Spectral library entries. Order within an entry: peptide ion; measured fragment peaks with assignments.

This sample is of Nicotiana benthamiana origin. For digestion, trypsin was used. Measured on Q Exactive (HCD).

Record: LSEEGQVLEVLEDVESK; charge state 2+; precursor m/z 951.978
169.097 = 149;
169.133 = 167;
175.119 = 370;
183.150 = 181;
185.164 = 164;
186.087 = 227;
186.123 = 370;
187.144 = 243;
197.128 = 198;
201.123 = 228 (b2);
213.086 = 183;
214.118 = 337;
215.139 = 368;
217.082 = 256;
227.102 = 307;
229.118 = 180;
234.143 = 151 (y2);
235.108 = 155;
235.144 = 196;
243.133 = 220;
244.165 = 264;
277.154 = 146;
310.159 = 163;
312.155 = 357 (b3-H2O);
327.203 = 171;
328.222 = 393;
330.168 = 232 (b3);
340.187 = 257;
363.188 = 179 (y3);
414.194 = 168;
426.153 = 159;
427.290 = 215;
459.211 = 143 (b4);
512.776 = 168;
513.195 = 165;
577.288 = 232 (y5);
583.295 = 143;
584.283 = 155;
592.296 = 143;
618.859 = 226;
657.328 = 173;
702.393 = 488;
706.324 = 318 (y6);
727.356 = 161;
743.357 = 220 (b7);
766.392 = 572;
798.425 = 161;
818.396 = 201;
819.412 = 631 (y7);
827.403 = 156;
846.408 = 151;
856.453 = 153 (b8);
880.483 = 183;
897.541 = 810;
910.448 = 148;
911.458 = 222;
918.480 = 449 (y8);
928.453 = 188;
930.498 = 295;
931.504 = 368;
932.494 = 231;
934.448 = 163;
943.441 = 150;
985.470 = 161 (b9);
994.503 = 363;
995.498 = 411;
1018.531 = 185;
1023.537 = 150;
1024.536 = 241;
1025.525 = 186;
1031.527 = 168;
1047.517 = 699 (y9);
1094.555 = 139;
1116.585 = 153;
1117.613 = 193;
1119.553 = 257;
1120.552 = 301;
1121.586 = 254;
1160.602 = 999 (y10);
1178.589 = 207;
1181.606 = 245;
1186.585 = 169;
1220.659 = 154;
1236.712 = 353;
1259.660 = 536 (y11);
1260.683 = 313;
1261.652 = 329;
1276.697 = 194;
1294.641 = 162;
1310.642 = 205;
1316.668 = 217;
1363.687 = 403;
1388.739 = 206;
1406.680 = 165;
1444.742 = 427 (y13);
1446.768 = 203;
1448.795 = 239;
1449.816 = 195;
1476.772 = 178;
1573.802 = 209 (y14)
Confidence: 99%

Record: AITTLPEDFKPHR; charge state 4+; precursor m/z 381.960
157.097 = 102;
157.133 = 672 (a2);
159.091 = 108;
169.133 = 91;
170.059 = 138;
171.112 = 70;
171.610 = 66;
173.128 = 68;
175.107 = 87;
175.120 = 449 (y1);
181.133 = 71;
183.149 = 372;
185.092 = 246;
185.128 = 293 (b2);
186.127 = 117;
187.086 = 68;
187.144 = 852;
199.107 = 139;
199.180 = 242;
201.123 = 86;
203.102 = 73;
205.118 = 99 (y3^2);
208.616 = 70;
211.144 = 169;
213.139 = 64;
215.138 = 186;
217.133 = 100;
226.155 = 169;
227.102 = 134;
227.174 = 63;
232.141 = 74;
233.164 = 150;
234.145 = 258;
235.108 = 77;
241.133 = 228;
243.133 = 82;
244.165 = 261;
251.150 = 76;
257.139 = 72;
258.160 = 438;
268.108 = 79;
268.164 = 182 (b3-H2O);
276.171 = 62;
285.134 = 329;
288.203 = 62;
298.175 = 75;
312.176 = 90 (y2);
324.227 = 59;
332.161 = 82;
338.179 = 61;
342.128 = 383 (PED internal);
342.510 = 205 (y8^3);
342.700 = 106 (y5^2);
345.478 = 94;
351.202 = 140;
359.031 = 69;
369.214 = 252 (b4-H2O);
372.263 = 129;
373.699 = 118;
375.895 = 118;
390.707 = 243;
392.202 = 78 (y3-NH3);
398.218 = 149;
400.216 = 154 (y6^2);
402.245 = 74;
409.230 = 999 (y3);
416.225 = 319;
446.274 = 69;
449.265 = 66;
455.732 = 159 (y7-H2O^2);
456.291 = 85;
458.771 = 70;
461.204 = 62;
464.244 = 120;
464.738 = 269 (y7^2);
478.265 = 532;
495.252 = 159;
501.312 = 225;
504.755 = 73;
510.259 = 73;
513.260 = 712 (y8^2);
515.277 = 69;
520.325 = 123;
530.267 = 223;
537.325 = 151 (y4);
577.333 = 90;
586.394 = 120;
617.299 = 60;
623.344 = 68;
643.349 = 448;
649.362 = 87;
650.382 = 64;
684.392 = 195 (y5);
727.419 = 82;
784.434 = 217;
799.420 = 287 (y6);
802.444 = 93;
928.462 = 224 (y7);
1025.518 = 62 (y8);
1026.520 = 64 (y8 iso1)
Confidence: 99%